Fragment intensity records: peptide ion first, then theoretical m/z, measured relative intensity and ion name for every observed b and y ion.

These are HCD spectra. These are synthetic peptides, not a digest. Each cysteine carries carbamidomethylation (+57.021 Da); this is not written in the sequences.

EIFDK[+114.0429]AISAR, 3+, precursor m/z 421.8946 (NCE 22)
BEGIN PEAKS
<p m="874.474" h="10"/> "y_7"
<p m="818.404" h="30"/> "b_6"
<p m="759.447" h="10"/> "y_6"
<p m="567.817" h="20"/> "y_9^2"
<p m="517.309" h="250"/> "y_5"
<p m="511.275" h="370"/> "y_8^2"
<p m="505.229" h="110"/> "b_4"
<p m="446.272" h="519"/> "y_4"
<p m="437.741" h="80"/> "y_7^2"
<p m="380.227" h="110"/> "y_6^2"
<p m="333.188" h="999"/> "y_3"
<p m="259.158" h="20"/> "y_5^2"
<p m="246.156" h="60"/> "y_2"
<p m="243.134" h="60"/> "b_2"
<p m="223.640" h="70"/> "y_4^2"
<p m="175.119" h="50"/> "y_1"
<p m="167.098" h="20"/> "y_3^2"
END PEAKS

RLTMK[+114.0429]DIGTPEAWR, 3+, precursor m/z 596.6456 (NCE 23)
BEGIN PEAKS
<p m="1130.599" h="140"/> "b_9"
<p m="1044.511" h="60"/> "y_9"
<p m="1029.551" h="50"/> "b_8"
<p m="972.530" h="50"/> "b_7"
<p m="929.484" h="70"/> "y_8"
<p m="859.445" h="180"/> "b_6"
<p m="816.400" h="799"/> "y_7"
<p m="807.409" h="20"/> "b_13^2"
<p m="759.378" h="160"/> "y_6"
<p m="744.419" h="70"/> "b_5"
<p m="678.851" h="10"/> "b_11^2"
<p m="658.331" h="999"/> "y_5"
<p m="643.828" h="20"/> "y_10^2"
<p m="614.329" h="10"/> "b_10^2"
<p m="565.803" h="470"/> "b_9^2"
<p m="561.278" h="50"/> "y_4"
<p m="515.279" h="120"/> "b_8^2"
<p m="502.281" h="120"/> "b_4"
<p m="486.768" h="360"/> "b_7^2"
<p m="465.246" h="50"/> "y_8^2"
<p m="432.235" h="60"/> "y_3"
<p m="430.226" h="180"/> "b_6^2"
<p m="380.193" h="70"/> "y_6^2"
<p m="372.713" h="50"/> "b_5^2"
<p m="371.240" h="50"/> "b_3"
<p m="361.198" h="20"/> "y_2"
<p m="329.669" h="420"/> "y_5^2"
<p m="270.192" h="20"/> "b_2"
<p m="175.119" h="30"/> "y_1"
END PEAKS

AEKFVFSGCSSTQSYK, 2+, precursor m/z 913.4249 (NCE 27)
BEGIN PEAKS
<p m="1516.674" h="30"/> "b_14"
<p m="1497.668" h="430"/> "y_13"
<p m="1429.642" h="60"/> "b_13"
<p m="1350.599" h="559"/> "y_12"
<p m="1251.531" h="999"/> "y_11"
<p m="1104.463" h="579"/> "y_10"
<p m="1026.471" h="20"/> "b_9"
<p m="1017.431" h="350"/> "y_9"
<p m="960.409" h="80"/> "y_8"
<p m="877.906" h="50"/> "y_15^2"
<p m="813.385" h="500"/> "y_14^2"
<p m="809.419" h="80"/> "b_7"
<p m="800.378" h="100"/> "y_7"
<p m="722.387" h="210"/> "b_6"
<p m="713.346" h="50"/> "y_6"
<p m="626.314" h="60"/> "y_5"
<p m="575.319" h="430"/> "b_5"
<p m="525.267" h="50"/> "y_4"
<p m="476.250" h="470"/> "b_4"
<p m="397.208" h="110"/> "y_3"
<p m="329.182" h="180"/> "b_3"
<p m="310.176" h="80"/> "y_2"
<p m="201.087" h="30"/> "b_2"
<p m="147.113" h="60"/> "y_1"
END PEAKS

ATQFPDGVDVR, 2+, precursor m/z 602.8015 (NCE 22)
BEGIN PEAKS
<p m="1032.511" h="50"/> "y_9"
<p m="931.416" h="20"/> "b_9"
<p m="904.452" h="330"/> "y_8"
<p m="816.389" h="10"/> "b_8"
<p m="757.384" h="999"/> "y_7"
<p m="660.331" h="40"/> "y_6"
<p m="567.283" h="40"/> "y_10^2"
<p m="545.304" h="40"/> "y_5"
<p m="516.759" h="190"/> "y_9^2"
<p m="452.730" h="50"/> "y_8^2"
<p m="448.219" h="270"/> "b_4"
<p m="389.214" h="40"/> "y_3"
<p m="379.196" h="70"/> "y_7^2"
<p m="301.151" h="250"/> "b_3"
<p m="274.187" h="100"/> "y_2"
<p m="175.119" h="20"/> "y_1"
<p m="173.092" h="40"/> "b_2"
END PEAKS

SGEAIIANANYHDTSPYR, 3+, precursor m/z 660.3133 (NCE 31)
BEGIN PEAKS
<p m="1408.624" h="80"/> "y_12"
<p m="1337.587" h="40"/> "y_11"
<p m="1223.544" h="120"/> "y_10"
<p m="1152.507" h="220"/> "y_9"
<p m="1038.464" h="230"/> "y_8"
<p m="875.401" h="450"/> "y_7"
<p m="853.418" h="120"/> "y_15^2"
<p m="817.900" h="320"/> "y_14^2"
<p m="761.358" h="999"/> "y_13^2"
<p m="738.342" h="330"/> "y_6"
<p m="704.816" h="919"/> "y_12^2"
<p m="669.297" h="350"/> "y_11^2"
<p m="623.315" h="360"/> "y_5"
<p m="612.276" h="210"/> "y_10^2"
<p m="576.757" h="190"/> "y_9^2"
<p m="571.309" h="50"/> "b_6"
<p m="522.267" h="100"/> "y_4"
<p m="519.736" h="70"/> "y_8^2"
<p m="458.225" h="260"/> "b_5"
<p m="438.204" h="90"/> "y_7^2"
<p m="435.235" h="180"/> "y_3"
<p m="345.140" h="739"/> "b_4"
<p m="274.103" h="519"/> "b_3"
<p m="175.119" h="280"/> "y_1"
<p m="145.061" h="300"/> "b_2"
END PEAKS

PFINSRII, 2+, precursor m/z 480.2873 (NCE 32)
BEGIN PEAKS
<p m="862.515" h="829"/> "y_7"
<p m="828.473" h="10"/> "b_7"
<p m="715.446" h="999"/> "y_6"
<p m="602.362" h="549"/> "y_5"
<p m="488.319" h="110"/> "y_4"
<p m="472.255" h="20"/> "b_4"
<p m="414.740" h="20"/> "b_7^2"
<p m="401.287" h="20"/> "y_3"
<p m="358.198" h="80"/> "b_6^2"
<p m="245.186" h="10"/> "y_2"
<p m="245.128" h="450"/> "b_2"
<p m="132.102" h="90"/> "y_1"
END PEAKS

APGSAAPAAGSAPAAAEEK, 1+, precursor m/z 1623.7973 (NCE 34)
BEGIN PEAKS
<p m="1552.760" h="40"/> "y_18"
<p m="1477.692" h="20"/> "b_18"
<p m="1455.707" h="60"/> "y_17"
<p m="1398.686" h="30"/> "y_16"
<p m="1348.649" h="20"/> "b_17"
<p m="1311.654" h="30"/> "y_15"
<p m="1240.617" h="80"/> "y_14"
<p m="1169.580" h="490"/> "y_13"
<p m="1148.569" h="40"/> "b_15"
<p m="1077.532" h="40"/> "b_14"
<p m="1072.527" h="30"/> "y_12"
<p m="1006.495" h="20"/> "b_13"
<p m="1001.490" h="150"/> "y_11"
<p m="930.453" h="230"/> "y_10"
<p m="909.442" h="140"/> "b_12"
<p m="873.431" h="120"/> "y_9"
<p m="838.405" h="100"/> "b_11"
<p m="786.399" h="220"/> "y_8"
<p m="751.373" h="40"/> "b_10"
<p m="715.362" h="999"/> "y_7"
<p m="694.352" h="180"/> "b_9"
<p m="623.315" h="160"/> "b_8"
<p m="618.309" h="40"/> "y_6"
<p m="552.278" h="130"/> "b_7"
<p m="547.272" h="90"/> "y_5"
<p m="476.235" h="100"/> "y_4"
<p m="455.225" h="320"/> "b_6"
<p m="405.198" h="60"/> "y_3"
<p m="384.188" h="290"/> "b_5"
<p m="313.151" h="110"/> "b_4"
<p m="276.155" h="40"/> "y_2"
<p m="226.119" h="20"/> "b_3"
<p m="169.097" h="80"/> "b_2"
END PEAKS

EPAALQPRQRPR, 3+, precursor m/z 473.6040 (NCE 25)
BEGIN PEAKS
<p m="645.381" h="42"/> "y_11^2"
<p m="596.855" h="999"/> "y_10^2"
<p m="561.336" h="375"/> "y_9^2"
<p m="525.818" h="583"/> "y_8^2"
<p m="469.276" h="333"/> "y_7^2"
<p m="405.246" h="208"/> "y_6^2"
END PEAKS

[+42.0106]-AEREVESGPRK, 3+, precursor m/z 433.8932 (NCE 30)
BEGIN PEAKS
<p m="843.384" h="20"/> "b_7"
<p m="772.431" h="20"/> "y_7"
<p m="756.352" h="400"/> "b_6"
<p m="673.363" h="410"/> "y_6"
<p m="627.310" h="739"/> "b_5"
<p m="593.812" h="420"/> "y_10^2"
<p m="577.283" h="60"/> "b_10^2"
<p m="544.320" h="999"/> "y_5"
<p m="528.241" h="949"/> "b_4"
<p m="457.288" h="410"/> "y_4"
<p m="400.267" h="240"/> "y_3"
<p m="399.199" h="140"/> "b_3"
<p m="337.185" h="50"/> "y_6^2"
<p m="314.158" h="30"/> "b_5^2"
<p m="272.664" h="460"/> "y_5^2"
<p m="264.624" h="60"/> "b_4^2"
<p m="243.098" h="20"/> "b_2"
<p m="229.148" h="150"/> "y_4^2"
<p m="200.637" h="60"/> "y_3^2"
<p m="147.113" h="30"/> "y_1"
END PEAKS

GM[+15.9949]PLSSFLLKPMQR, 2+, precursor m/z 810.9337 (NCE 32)
BEGIN PEAKS
<p m="1416.803" h="380"/> "y_12"
<p m="1319.750" h="130"/> "y_11"
<p m="1206.666" h="619"/> "y_10"
<p m="1119.634" h="340"/> "y_9"
<p m="1032.602" h="230"/> "y_8"
<p m="962.502" h="40"/> "b_9"
<p m="885.534" h="300"/> "y_7"
<p m="772.450" h="370"/> "y_6"
<p m="708.905" h="999"/> "y_12^2"
<p m="660.379" h="90"/> "y_11^2"
<p m="659.366" h="410"/> "y_5"
<p m="603.837" h="170"/> "y_10^2"
<p m="560.321" h="50"/> "y_9^2"
<p m="531.271" h="679"/> "y_4"
<p m="516.805" h="30"/> "y_8^2"
<p m="502.233" h="30"/> "b_5"
<p m="415.201" h="50"/> "b_4"
<p m="303.178" h="20"/> "y_2"
<p m="302.117" h="50"/> "b_3"
<p m="205.064" h="250"/> "b_2"
<p m="175.119" h="120"/> "y_1"
END PEAKS

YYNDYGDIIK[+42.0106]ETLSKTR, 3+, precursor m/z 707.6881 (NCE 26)
BEGIN PEAKS
<p m="1402.790" h="10"/> "y_12"
<p m="1117.658" h="40"/> "y_9"
<p m="1004.573" h="50"/> "y_8"
<p m="979.497" h="190"/> "y_16^2"
<p m="897.965" h="999"/> "y_15^2"
<p m="840.944" h="240"/> "y_14^2"
<p m="834.468" h="40"/> "y_7"
<p m="783.430" h="220"/> "y_13^2"
<p m="705.425" h="20"/> "y_6"
<p m="701.899" h="200"/> "y_12^2"
<p m="673.388" h="20"/> "y_11^2"
<p m="615.874" h="30"/> "y_10^2"
<p m="604.378" h="20"/> "y_5"
<p m="559.332" h="20"/> "y_9^2"
<p m="556.204" h="30"/> "b_4"
<p m="502.790" h="10"/> "y_8^2"
<p m="491.294" h="20"/> "y_4"
<p m="441.177" h="30"/> "b_3"
<p m="327.134" h="100"/> "b_2"
<p m="276.167" h="10"/> "y_2"
END PEAKS

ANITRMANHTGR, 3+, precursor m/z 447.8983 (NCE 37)
BEGIN PEAKS
<p m="872.441" h="270"/> "b_8"
<p m="786.368" h="320"/> "y_7"
<p m="758.398" h="150"/> "b_7"
<p m="687.361" h="180"/> "b_6"
<p m="655.327" h="290"/> "y_6"
<p m="635.825" h="669"/> "y_11^2"
<p m="584.290" h="340"/> "y_5"
<p m="578.804" h="929"/> "y_10^2"
<p m="556.320" h="120"/> "b_5"
<p m="522.262" h="989"/> "y_9^2"
<p m="471.738" h="170"/> "y_8^2"
<p m="470.247" h="390"/> "y_4"
<p m="393.687" h="50"/> "y_7^2"
<p m="333.188" h="999"/> "y_3"
<p m="328.167" h="40"/> "y_6^2"
<p m="299.171" h="20"/> "b_3"
<p m="292.649" h="50"/> "y_5^2"
<p m="278.664" h="40"/> "b_5^2"
<p m="235.627" h="220"/> "y_4^2"
<p m="232.140" h="390"/> "y_2"
<p m="186.087" h="699"/> "b_2"
<p m="175.119" h="599"/> "y_1"
END PEAKS

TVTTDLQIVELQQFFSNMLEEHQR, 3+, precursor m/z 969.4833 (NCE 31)
BEGIN PEAKS
<p m="1935.902" h="110"/> "y_15"
<p m="1693.775" h="140"/> "y_13"
<p m="1565.717" h="270"/> "y_12"
<p m="1437.658" h="430"/> "y_11"
<p m="1290.590" h="509"/> "y_10"
<p m="1143.521" h="589"/> "y_9"
<p m="1074.531" h="120"/> "y_17^2"
<p m="1056.489" h="210"/> "y_8"
<p m="1017.989" h="80"/> "y_16^2"
<p m="968.455" h="70"/> "y_15^2"
<p m="942.446" h="150"/> "y_7"
<p m="903.933" h="70"/> "y_14^2"
<p m="872.472" h="140"/> "b_8"
<p m="811.406" h="290"/> "y_6"
<p m="759.388" h="120"/> "b_7"
<p m="698.322" h="330"/> "y_5"
<p m="631.330" h="50"/> "b_6"
<p m="569.279" h="330"/> "y_4"
<p m="518.246" h="110"/> "b_5"
<p m="440.236" h="430"/> "y_3"
<p m="403.219" h="90"/> "b_4"
<p m="303.178" h="260"/> "y_2"
<p m="302.171" h="230"/> "b_3"
<p m="201.123" h="999"/> "b_2"
<p m="175.119" h="240"/> "y_1"
END PEAKS

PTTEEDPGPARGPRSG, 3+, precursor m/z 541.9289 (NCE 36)
BEGIN PEAKS
<p m="763.863" h="60"/> "y_15^2"
<p m="713.339" h="60"/> "y_14^2"
<p m="673.268" h="10"/> "b_6"
<p m="662.816" h="20"/> "y_13^2"
<p m="598.294" h="10"/> "y_12^2"
<p m="533.773" h="20"/> "y_11^2"
<p m="476.260" h="999"/> "y_10^2"
<p m="473.247" h="30"/> "y_5"
<p m="427.733" h="10"/> "y_9^2"
<p m="399.222" h="10"/> "y_8^2"
<p m="199.108" h="30"/> "b_2"
END PEAKS